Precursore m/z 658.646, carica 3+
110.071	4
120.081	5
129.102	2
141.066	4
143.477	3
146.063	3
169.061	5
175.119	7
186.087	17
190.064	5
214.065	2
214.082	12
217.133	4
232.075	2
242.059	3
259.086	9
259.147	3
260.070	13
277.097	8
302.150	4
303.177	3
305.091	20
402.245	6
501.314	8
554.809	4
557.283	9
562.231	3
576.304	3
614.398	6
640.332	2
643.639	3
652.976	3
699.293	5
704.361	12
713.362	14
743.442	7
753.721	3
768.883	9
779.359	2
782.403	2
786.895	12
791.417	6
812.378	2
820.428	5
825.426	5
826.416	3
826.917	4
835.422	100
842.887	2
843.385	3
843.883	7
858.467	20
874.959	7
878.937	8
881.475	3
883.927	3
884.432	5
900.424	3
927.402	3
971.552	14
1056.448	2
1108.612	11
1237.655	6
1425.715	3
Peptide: [Carbamidomethyl]-C[Carbamidomethyl]SPFGMEHLDEIVVQR (0.90)
PTMs: carbamidomethylation on the N-terminus and carbamidomethylation on C1; Molecular formula: C84H132N24O27S2; Calculated mass: 1972.9135 Da; Explained intensity: 66%; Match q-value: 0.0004; Organism: Caenorhabditis elegans; Precursor neutral mass: 1972.916 Da; Order not shown by the fragments: G5-M6
Explained peaks: y1 +R at 175.119, y2 +Q at 303.177, y3 +V at 402.245, y4 +V at 501.314, y5 +I at 614.398, y6 +E at 743.442, y7 +D at 858.467, y8 +L at 971.552, y9 +H at 1108.612, y9²⁺ at 554.809, y10 +E at 1237.655, y12 +GM at 1425.715, y12²⁺ at 713.362, y13²⁺ +F at 786.895, y14²⁺ +P at 835.422, y14³⁺ at 557.283, y15²⁺ +S at 878.937, b2 +[Carbamidomethyl]-C[Carbamidomethyl]S at 305.091, y12-H2O²⁺ at 704.361, y14-H2O²⁺ at 826.416, a1 at 190.064, a2 at 277.097, precursor-NH3³⁺ at 652.976, int(PFG) at 302.150, int(PFGME) at 562.231, int(PFGMEH) at 699.293, Imm-H at 110.071, Imm-F at 120.081, y14-H2O²⁺ M+1 at 826.917

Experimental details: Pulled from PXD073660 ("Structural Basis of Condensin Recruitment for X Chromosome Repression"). Sample source (organism): Caenorhabditis elegans. Sample conditions: treatment: BS3 cross-linking; dose: 0.5 mM BS3; extract: in-gel trypsin digest of cross-linked bands. Proteolysis: trypsin. Instrument | Orbitrap Ascend.